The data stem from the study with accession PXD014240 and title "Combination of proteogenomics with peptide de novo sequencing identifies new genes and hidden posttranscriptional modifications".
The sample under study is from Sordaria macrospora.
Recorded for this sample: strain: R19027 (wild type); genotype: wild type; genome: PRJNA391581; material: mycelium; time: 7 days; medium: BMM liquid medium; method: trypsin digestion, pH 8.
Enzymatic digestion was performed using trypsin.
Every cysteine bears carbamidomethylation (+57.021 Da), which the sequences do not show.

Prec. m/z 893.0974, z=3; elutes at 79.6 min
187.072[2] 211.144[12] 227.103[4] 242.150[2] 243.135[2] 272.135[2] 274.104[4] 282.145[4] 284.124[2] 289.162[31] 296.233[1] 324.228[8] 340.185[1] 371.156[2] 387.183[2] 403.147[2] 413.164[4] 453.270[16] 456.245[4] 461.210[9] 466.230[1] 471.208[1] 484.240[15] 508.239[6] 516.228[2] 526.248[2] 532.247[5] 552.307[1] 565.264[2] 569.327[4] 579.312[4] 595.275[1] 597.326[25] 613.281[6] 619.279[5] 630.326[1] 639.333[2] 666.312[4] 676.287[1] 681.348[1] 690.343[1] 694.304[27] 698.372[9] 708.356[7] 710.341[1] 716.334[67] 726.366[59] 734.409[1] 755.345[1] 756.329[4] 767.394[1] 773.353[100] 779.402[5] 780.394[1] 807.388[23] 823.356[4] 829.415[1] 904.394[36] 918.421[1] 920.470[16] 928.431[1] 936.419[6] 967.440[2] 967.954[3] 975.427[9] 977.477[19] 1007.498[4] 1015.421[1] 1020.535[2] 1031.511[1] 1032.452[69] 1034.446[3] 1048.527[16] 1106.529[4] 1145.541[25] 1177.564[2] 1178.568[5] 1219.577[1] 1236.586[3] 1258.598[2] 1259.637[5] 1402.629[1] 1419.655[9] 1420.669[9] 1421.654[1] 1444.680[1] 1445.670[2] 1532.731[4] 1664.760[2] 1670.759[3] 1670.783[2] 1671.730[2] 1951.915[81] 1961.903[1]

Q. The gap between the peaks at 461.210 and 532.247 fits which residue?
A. It works out to 71.037, which fits alanine (A) (residue mass 71.037).

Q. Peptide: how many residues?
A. It contains 27 residues.

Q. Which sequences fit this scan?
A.
  SGEPLIEPPSPEGEILGAMGPSAGDNR, probability 0.99

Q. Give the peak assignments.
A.
* 289.162 = y2+
* 461.210 = y4+
* 532.247 = y5+
* 619.279 = y6+
* 716.334 = y7+
* 773.353 = y8+
* 387.183 = y8++
* 904.394 = y9+
* 975.427 = y10+
* 1032.452 = y11+
* 1145.541 = y12+
* 1444.680 = y15+
* 1670.783 = y17+
* 1951.915 = y20+
* 274.104 = b3+
* 371.156 = b4+
* 484.240 = b5+
* 597.326 = b6+
* 726.366 = b7+
* 920.470 = b9+
* 1007.498 = b10+
* 1419.655 = b14+
* 272.135 = y2-NH3+
* 755.345 = y8-H2O+
* 756.329 = y8-NH3+
* 1015.421 = y11-NH3+
* 967.954 = y20-NH3++
* 466.230 = b5-H2O+
* 579.312 = b6-H2O+
* 708.356 = b7-H2O+
* 456.245 = a5+
* 569.327 = a6+
* 698.372 = a7+
* 187.072 = int(GE)
* 211.144 = int(PL)
* 227.103 = int(EP)
* 242.150 = int(LGA)
* 243.135 = int(IE)
* 282.145 = int(PPS)
* 284.124 = int(GEP)
* 324.228 = int(PLI)
* 340.185 = int(EPL)
* 413.164 = int(PEGE)
* 453.270 = int(EPLI)
* 508.239 = int(PPSPE)
* 526.248 = int(PEGEI)
* 565.264 = int(PPSPEG)
* 639.333 = int(PEGEIL)
* 1420.669 = b14+ isotope

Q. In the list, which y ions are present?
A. y2, y4, y5, y6, y7, y8, y9, y10, y11, y12, y15, y17 and y20.

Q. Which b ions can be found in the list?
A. b3, b4, b5, b6, b7, b9, b10 and b14.